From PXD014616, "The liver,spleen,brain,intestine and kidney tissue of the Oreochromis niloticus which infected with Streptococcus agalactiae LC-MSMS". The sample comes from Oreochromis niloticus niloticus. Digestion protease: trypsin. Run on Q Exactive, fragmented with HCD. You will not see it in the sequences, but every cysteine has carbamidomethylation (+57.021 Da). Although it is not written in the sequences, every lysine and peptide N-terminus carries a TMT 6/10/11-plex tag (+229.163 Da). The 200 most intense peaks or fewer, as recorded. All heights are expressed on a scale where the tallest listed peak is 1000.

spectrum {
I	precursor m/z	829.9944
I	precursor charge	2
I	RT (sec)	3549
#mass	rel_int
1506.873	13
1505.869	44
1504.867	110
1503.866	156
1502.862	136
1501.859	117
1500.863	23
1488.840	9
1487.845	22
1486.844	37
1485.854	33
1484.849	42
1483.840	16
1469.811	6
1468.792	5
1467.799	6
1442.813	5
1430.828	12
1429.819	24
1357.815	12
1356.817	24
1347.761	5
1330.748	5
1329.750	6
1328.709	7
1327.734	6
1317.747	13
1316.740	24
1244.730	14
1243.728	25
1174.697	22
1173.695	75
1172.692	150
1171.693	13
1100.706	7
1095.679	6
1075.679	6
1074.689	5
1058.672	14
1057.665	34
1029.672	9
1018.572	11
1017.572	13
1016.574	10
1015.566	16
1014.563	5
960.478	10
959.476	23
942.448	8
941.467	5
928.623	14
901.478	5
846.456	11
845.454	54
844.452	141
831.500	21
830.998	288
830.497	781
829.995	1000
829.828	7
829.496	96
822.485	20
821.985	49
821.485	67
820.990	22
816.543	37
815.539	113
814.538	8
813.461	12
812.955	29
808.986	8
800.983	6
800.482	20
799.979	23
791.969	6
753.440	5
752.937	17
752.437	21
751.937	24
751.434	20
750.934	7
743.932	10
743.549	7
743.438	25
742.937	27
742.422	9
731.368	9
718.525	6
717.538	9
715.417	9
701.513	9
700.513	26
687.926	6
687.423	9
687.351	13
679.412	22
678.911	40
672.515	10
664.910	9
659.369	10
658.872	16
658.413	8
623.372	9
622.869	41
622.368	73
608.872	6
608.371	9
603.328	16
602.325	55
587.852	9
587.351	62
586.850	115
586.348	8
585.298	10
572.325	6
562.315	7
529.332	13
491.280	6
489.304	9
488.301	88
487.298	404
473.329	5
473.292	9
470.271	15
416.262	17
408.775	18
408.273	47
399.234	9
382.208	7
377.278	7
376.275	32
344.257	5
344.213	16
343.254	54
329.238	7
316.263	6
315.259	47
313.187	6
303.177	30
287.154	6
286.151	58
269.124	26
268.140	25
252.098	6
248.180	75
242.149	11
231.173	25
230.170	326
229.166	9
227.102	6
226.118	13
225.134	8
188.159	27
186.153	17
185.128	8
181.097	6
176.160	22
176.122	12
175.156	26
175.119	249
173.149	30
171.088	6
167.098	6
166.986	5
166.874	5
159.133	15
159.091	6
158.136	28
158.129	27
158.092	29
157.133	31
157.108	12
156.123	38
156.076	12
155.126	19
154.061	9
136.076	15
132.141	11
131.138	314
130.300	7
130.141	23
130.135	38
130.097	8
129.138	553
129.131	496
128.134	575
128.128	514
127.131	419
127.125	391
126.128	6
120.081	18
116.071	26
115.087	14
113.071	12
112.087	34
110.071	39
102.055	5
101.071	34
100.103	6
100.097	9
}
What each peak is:
175.12,y1 +R
303.18,y2 +Q
416.26,y3 +L
487.30,y4 +A
602.33,y5 +D
731.37,y6 +E
844.45,y7 +L
959.48,y8 +D
1316.74,y9 +K
658.87,y9++
343.25,b1 +I
700.51,b2 +K
815.54,b3 +D
928.62,b4 +L
1057.67,b5 +E
529.33,b5++
1172.69,b6 +D
586.85,b6++
1243.73,b7 +A
622.37,b7++
1356.82,b8 +L
678.91,b8++
742.94,b9++ +Q
157.11,y1-H2O
158.09,y1-NH3
286.15,y2-NH3
399.23,y3-NH3
470.27,y4-NH3
585.30,y5-NH3
941.47,y8-H2O
942.45,y8-NH3
315.26,a1
672.52,a2
1029.67,a5
820.99,parent-H2O++
821.49,parent-NH3++
830.00,parent++
157.13,int(AL-CO)
185.13,int(AL)
242.15,int(LQ)
313.19,int(ALQ)
473.29,int(KD)
715.42,int(KDLE)
101.07,imm. Q
102.06,imm. E
112.09,imm. R-NH3
230.17,intact tag
126.13,reporter
127.13,reporter
127.13,reporter
128.13,reporter
128.13,reporter
129.13,reporter
129.14,reporter
130.14,reporter
130.14,reporter
131.14,reporter
132.14,reporter isotope
176.12,y1 isotope
231.17,intact tag isotope
287.15,y2-NH3 isotope
316.26,a1 isotope
344.26,b1 isotope
488.30,y4 isotope
489.30,y4 2nd isotope
587.35,b6++ isotope
587.85,b6++ 2nd isotope
603.33,y5 isotope
622.87,b7++ isotope
623.37,b7++ 2nd isotope
659.37,y9++ isotope
679.41,b8++ isotope
701.51,b2 isotope
743.44,b9++ isotope
816.54,b3 isotope
821.99,parent-NH3++ isotope
822.49,parent-NH3++ 2nd isotope
830.50,parent++ isotope
831.00,parent++ 2nd isotope
831.50,parent++ 3rd isotope
845.45,y7 isotope
846.46,y7 2nd isotope
960.48,y8 isotope
1058.67,b5 isotope
1173.70,b6 isotope
1174.70,b6 2nd isotope
1244.73,b7 isotope
1317.75,y9 isotope
1357.82,b8 isotope
Sequence: IKDLEDALQR (confidence 99%)
Chemical formula: C67[13C]8H129N17[15N]2O22; Monoisotopic mass: 1657.9769 Da; Error: -1.6 ppm; Intensity explained: 80%; Bonds covered: 9 of 9; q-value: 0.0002; Measured neutral mass: 1657.974 Da; Stretches of unproven order: none